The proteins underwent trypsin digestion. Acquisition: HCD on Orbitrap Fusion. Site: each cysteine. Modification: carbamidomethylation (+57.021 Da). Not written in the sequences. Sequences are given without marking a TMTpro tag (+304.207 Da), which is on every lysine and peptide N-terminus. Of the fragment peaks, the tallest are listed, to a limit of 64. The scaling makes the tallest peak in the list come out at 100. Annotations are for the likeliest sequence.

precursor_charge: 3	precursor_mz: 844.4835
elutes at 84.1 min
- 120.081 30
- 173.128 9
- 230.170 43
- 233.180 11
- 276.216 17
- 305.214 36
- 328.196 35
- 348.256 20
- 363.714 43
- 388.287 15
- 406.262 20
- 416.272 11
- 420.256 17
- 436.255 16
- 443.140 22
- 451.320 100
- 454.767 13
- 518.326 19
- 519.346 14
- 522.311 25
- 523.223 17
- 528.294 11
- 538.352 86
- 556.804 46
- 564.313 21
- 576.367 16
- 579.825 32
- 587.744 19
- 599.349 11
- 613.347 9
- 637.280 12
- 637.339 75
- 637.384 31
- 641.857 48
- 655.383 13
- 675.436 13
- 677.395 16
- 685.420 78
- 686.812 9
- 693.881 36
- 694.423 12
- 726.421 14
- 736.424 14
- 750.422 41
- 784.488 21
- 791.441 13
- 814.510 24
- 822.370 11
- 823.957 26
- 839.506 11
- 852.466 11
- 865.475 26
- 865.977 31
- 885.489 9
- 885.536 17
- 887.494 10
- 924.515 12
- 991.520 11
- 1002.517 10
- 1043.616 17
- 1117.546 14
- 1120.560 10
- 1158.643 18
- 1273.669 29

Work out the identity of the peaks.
[(451.32, "y_1"), (538.35, "y_2"), (685.42, "y_3"), (784.49, "y_4"), (885.54, "y_5"), (406.26, "b_1"), (519.35, "b_2"), (576.37, "b_3"), (675.44, "b_4"), (416.27, "b_5^2"), (1043.62, "b_7"), (522.31, "b_7^2"), (1158.64, "b_8"), (579.83, "b_8^2"), (1273.67, "b_9"), (637.34, "b_9^2"), (693.88, "b_10^2"), (750.42, "b_11^2"), (823.96, "b_12^2"), (814.51, "b_5-NH3"), (865.48, "b_13-H2O^2"), (443.14, "PDDD internal"), (120.08, "imm. F"), (305.21, "intact tag"), (865.98, "b_13-H2O^2 iso1")]

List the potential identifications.
TLGVRPDDDLLFTVFSK (confident, 99%)

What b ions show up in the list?
b1, b2, b3, b4, b5, b7, b8, b9, b10, b11 and b12.

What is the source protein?
Plexin-A4 (Plxna4, D3ZES7), residues 324 to 340.